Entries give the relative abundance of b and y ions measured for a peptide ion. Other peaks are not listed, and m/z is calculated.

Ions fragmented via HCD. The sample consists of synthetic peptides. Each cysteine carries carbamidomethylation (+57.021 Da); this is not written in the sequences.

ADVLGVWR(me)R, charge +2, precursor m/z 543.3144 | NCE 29
BEGIN PEAKS
450.282 100 <y7^2>
286.140 11 <b3>
175.119 8 <y1>
687.405 5 <y5>
911.510 5 <b8>
344.206 3 <y5^2>
400.748 3 <y6^2>
531.315 3 <y3>
187.071 2 <b2>
456.245 2 <b5>
507.796 2 <y8^2>
800.489 2 <y6>
399.224 1 <b4>
555.314 1 <b6>
END PEAKS

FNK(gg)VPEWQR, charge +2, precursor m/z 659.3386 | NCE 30
BEGIN PEAKS
715.352 100 <y5>
814.421 24 <y6>
504.257 15 <b3>
603.325 12 <b4>
1056.558 8 <y7>
489.257 6 <y3>
175.119 3 <y1>
262.119 3 <b2>
303.178 2 <y2>
528.783 2 <y7^2>
585.804 2 <y8^2>
618.299 2 <y4>
358.180 1 <y5^2>
1170.601 1 <y8>
END PEAKS

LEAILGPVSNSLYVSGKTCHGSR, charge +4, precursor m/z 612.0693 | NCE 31
BEGIN PEAKS
826.894 100 <y15^2>
314.171 68 <b3>
243.134 65 <b2>
626.299 57 <y11^2>
616.972 49 <y17^3>
495.233 38 <y9^2>
544.767 38 <y10^2>
726.357 32 <y13^2>
427.255 30 <b4>
953.465 30 <y18^2>
783.378 24 <y14^2>
989.458 24 <y9>
635.979 22 <y18^3>
682.841 22 <y12^2>
876.428 22 <y16^2>
717.310 19 <y6>
175.119 16 <y1>
924.955 16 <y17^2>
1088.527 16 <y10>
597.361 14 <b6>
902.426 14 <y8>
451.717 11 <y8^2>
456.231 11 <y4>
319.172 8 <y3>
616.262 8 <y5>
711.369 8 <y20^3>
1010.007 8 <y19^2>
1251.590 8 <y11>
359.158 5 <y6^2>
423.206 5 <y7^2>
540.339 5 <b5>
845.405 3 <y7>
995.519 3 <b19^2>
END PEAKS

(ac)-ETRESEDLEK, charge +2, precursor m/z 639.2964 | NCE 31
BEGIN PEAKS
147.113 100 <y1>
889.353 70 <b7>
553.770 46 <y9^2>
276.155 41 <y2>
389.239 38 <y3>
1002.437 26 <b8>
1131.480 22 <b9>
504.266 8 <y4>
774.326 8 <b6>
429.209 5 <b3>
558.252 3 <b4>
645.284 3 <b5>
273.108 2 <b2>
720.341 2 <y6>
849.384 2 <y7>
END PEAKS